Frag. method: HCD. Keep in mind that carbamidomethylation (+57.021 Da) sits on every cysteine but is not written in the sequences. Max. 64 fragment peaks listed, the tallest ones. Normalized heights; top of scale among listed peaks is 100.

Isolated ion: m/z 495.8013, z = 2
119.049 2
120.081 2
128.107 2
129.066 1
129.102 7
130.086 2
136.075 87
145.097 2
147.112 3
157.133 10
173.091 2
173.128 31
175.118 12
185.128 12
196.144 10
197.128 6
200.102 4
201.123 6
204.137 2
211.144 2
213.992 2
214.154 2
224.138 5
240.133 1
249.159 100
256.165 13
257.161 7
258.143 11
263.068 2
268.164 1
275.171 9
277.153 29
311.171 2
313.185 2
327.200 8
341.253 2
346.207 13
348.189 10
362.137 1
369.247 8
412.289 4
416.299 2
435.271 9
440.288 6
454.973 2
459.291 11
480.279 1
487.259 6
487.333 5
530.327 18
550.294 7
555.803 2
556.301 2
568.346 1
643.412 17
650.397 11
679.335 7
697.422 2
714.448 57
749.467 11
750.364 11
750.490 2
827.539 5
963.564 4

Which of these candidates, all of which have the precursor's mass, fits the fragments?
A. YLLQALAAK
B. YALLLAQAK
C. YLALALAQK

C (YLALALAQK). Ion matches (b and y): 4 for A, 6 for B and 10 for C.

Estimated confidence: 99%
Annotated peaks: 147.11 (y1), 275.17 (y2), 346.21 (y3), 459.29 (y4), 530.33 (y5), 643.41 (y6), 714.45 (y7), 827.54 (y8), 277.15 (b2), 348.19 (b3), 129.10 (y1-H2O), 130.09 (y1-NH3), 257.16 (y2-H2O), 258.14 (y2-NH3), 697.42 (y7-NH3), 249.16 (a2), 157.13 (int LA-CO), 185.13 (int LA), 200.10 (int AQ), 256.17 (int ALA), 313.19 (int LAQ), 369.25 (int LALA), 136.08 (Y immonium)